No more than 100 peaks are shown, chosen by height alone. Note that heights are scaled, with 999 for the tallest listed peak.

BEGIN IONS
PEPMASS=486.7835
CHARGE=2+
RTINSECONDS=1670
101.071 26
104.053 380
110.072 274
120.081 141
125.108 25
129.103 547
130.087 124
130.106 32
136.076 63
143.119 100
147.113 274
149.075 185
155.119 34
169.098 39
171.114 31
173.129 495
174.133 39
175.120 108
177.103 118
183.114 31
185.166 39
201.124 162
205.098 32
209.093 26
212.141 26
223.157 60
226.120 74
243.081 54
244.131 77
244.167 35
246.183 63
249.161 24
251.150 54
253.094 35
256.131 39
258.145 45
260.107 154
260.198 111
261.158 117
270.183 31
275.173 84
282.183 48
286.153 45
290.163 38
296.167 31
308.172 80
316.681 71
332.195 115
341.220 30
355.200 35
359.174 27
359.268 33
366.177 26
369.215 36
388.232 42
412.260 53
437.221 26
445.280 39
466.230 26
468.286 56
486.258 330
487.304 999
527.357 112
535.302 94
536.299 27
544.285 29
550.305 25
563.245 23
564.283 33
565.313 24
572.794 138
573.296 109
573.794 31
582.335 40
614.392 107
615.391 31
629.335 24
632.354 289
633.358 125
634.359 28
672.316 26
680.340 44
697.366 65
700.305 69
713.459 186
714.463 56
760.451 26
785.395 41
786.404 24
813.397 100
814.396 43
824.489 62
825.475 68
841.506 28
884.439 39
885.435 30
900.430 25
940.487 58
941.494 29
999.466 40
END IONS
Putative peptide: MQVSPAIVK
Confidence: high
PTMs: none; Precursor error: +5.2 ppm; Share of listed intensity explained: 28%; Bonds covered: 7 of 8; Protein: Protein SCM4 (SCM4, P32564); Position in protein: 1-9; Organism: Saccharomyces cerevisiae; Observed mass: 971.552 Da
Assignments:
Imm-Q: 101.071
Imm-M: 104.053
y1-H2O: 129.103
y1-NH3: 130.087
y1-H2O iso1: 130.106
y1: 147.113
b2-NH3: 243.081
y2: 246.183
internal SPA: 256.131
b2: 260.107
internal PAI: 282.183
internal VSPA: 355.200
b3: 359.174
y3: 359.268
internal SPAI: 369.215
y8-H2O 2+: 412.260
y5: 527.357
y6: 614.392
y6 iso1: 615.391
y7: 713.459
y7 iso1: 714.463
y8-NH3: 824.489
y8: 841.506
Likely interfering peptide: GLHLEM[Oxidation]KPFNVR/3 at m/z 486.27, with b2 171.114, y1 175.120, b3 308.172, y3 388.232, y4 535.302, y5 632.354, y6 760.451

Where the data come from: The biological material was derived from Saccharomyces cerevisiae. Sample conditions: material: mitochondria; genotype: fmp40 deletion; method: Orbitrap Exploris 480, DDA positive mode. The protein sample was treated with trypsin for digestion. Fragmented using HCD.